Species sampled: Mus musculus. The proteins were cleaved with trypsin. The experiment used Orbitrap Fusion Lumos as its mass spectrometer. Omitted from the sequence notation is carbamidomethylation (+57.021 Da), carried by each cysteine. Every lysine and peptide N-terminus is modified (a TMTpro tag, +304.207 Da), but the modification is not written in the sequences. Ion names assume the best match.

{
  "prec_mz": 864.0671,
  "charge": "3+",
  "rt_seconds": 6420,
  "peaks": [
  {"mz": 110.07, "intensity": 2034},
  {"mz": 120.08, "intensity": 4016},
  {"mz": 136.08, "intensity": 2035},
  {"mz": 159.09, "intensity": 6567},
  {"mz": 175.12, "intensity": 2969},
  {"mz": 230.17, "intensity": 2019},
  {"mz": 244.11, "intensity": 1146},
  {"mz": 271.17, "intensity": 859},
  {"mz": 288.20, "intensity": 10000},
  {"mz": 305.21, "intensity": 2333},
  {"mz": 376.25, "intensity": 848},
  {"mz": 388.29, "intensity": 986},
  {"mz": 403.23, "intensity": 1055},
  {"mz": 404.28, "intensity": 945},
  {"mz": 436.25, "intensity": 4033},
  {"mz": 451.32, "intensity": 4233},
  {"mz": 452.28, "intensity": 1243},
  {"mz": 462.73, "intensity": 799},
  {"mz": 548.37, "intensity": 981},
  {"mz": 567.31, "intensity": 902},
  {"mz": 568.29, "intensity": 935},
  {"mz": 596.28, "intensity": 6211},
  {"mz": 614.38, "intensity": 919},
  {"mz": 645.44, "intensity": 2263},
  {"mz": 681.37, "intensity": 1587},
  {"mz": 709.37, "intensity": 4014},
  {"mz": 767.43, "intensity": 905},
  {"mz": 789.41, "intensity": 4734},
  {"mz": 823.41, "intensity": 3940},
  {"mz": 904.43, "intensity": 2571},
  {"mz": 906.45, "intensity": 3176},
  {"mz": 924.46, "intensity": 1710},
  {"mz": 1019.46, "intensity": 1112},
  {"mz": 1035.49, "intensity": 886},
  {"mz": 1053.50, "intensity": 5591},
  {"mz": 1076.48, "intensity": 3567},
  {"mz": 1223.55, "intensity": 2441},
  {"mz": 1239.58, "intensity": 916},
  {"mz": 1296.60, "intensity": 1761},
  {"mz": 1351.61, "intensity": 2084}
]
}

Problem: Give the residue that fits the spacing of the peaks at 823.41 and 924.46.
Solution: The separation is 101.05, consistent with threonine (T) at residue mass 101.05.

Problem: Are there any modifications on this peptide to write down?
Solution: No modifications to list.

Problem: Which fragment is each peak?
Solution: [(175.12, "y1"), (288.20, "y2"), (403.23, "y3"), (789.41, "y7"), (904.43, "y8"), (1019.46, "y9"), (1076.48, "y10"), (1223.55, "y11"), (1351.61, "y13"), (436.25, "b1"), (596.28, "b2"), (709.37, "b3"), (823.41, "b4"), (924.46, "b5"), (1053.50, "b6"), (1239.58, "b7"), (1296.60, "b8"), (271.17, "y2-NH3"), (906.45, "b5-H2O"), (1035.49, "b6-H2O"), (568.29, "a2"), (681.37, "a3"), (244.11, "int. WG"), (120.08, "immonium F"), (159.09, "immonium W"), (305.21, "cleaved tag")]

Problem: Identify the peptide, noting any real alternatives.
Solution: MCINTEWGAFGDDGSLEDIR (confidence 99%)

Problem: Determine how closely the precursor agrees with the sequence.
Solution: Theory gives m/z 864.0673; the error is then -0.2 ppm.

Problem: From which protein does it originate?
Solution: Hexokinase-1 (Hk1, P17710), residues 311 to 330.

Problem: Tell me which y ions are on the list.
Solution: y1, y2, y3, y7, y8, y9, y10, y11 and y13.